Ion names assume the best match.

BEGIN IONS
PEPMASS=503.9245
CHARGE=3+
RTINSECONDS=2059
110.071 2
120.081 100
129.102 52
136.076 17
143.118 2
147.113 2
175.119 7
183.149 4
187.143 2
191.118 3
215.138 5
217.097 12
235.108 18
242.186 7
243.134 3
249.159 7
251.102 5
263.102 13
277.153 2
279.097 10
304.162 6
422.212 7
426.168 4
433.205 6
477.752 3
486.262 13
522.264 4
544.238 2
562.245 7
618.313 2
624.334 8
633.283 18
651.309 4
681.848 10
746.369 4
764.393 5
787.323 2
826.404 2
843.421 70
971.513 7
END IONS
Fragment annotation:
m/z 175.119: y(1) +R
m/z 304.162: y(2) +E
m/z 433.205: y(3) +E
m/z 562.245: y(4) +E
m/z 633.283: y(5) +A
m/z 746.369: y(6) +I
m/z 843.421: y(7) +P
m/z 422.212: y(7) 2+
m/z 971.513: y(8) +K
m/z 486.262: y(8) 2+
m/z 624.334: y(10) 2+ +YL
m/z 681.848: y(11) 2+ +D
m/z 263.102: b(2) +FD
m/z 426.168: b(3) +Y
m/z 764.393: b(6) +LKP
m/z 544.238: y(4)-H2O
m/z 477.752: y(8)-NH3 2+
m/z 235.108: a(2)
m/z 242.186: internal LK
m/z 249.159: internal YL-CO
m/z 251.102: internal DY-CO
m/z 277.153: internal YL
m/z 279.097: internal DY
m/z 120.081: imm F
m/z 136.076: imm Y
Shortlist:
1) FDYLKPIAEEER 99%
PTMs: none
Calculated mass: 1508.7511 Da
Precursor mass error: +0.4 ppm
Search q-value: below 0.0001
Source protein: ATP synthase F(0) complex subunit e, mitochondrial (atp5mea, A0A2U9CEW7)
Species: Scophthalmus maximus
Order not fixed by the main ion series: none

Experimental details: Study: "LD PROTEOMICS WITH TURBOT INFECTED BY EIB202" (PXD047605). Biological source: Scophthalmus maximus. Recorded for this sample: material: liver lipid droplets; time: 48 hours post-injection; treatment: PBS injection (control). Protease for the digest: trypsin. Setup: Q Exactive HF, HCD.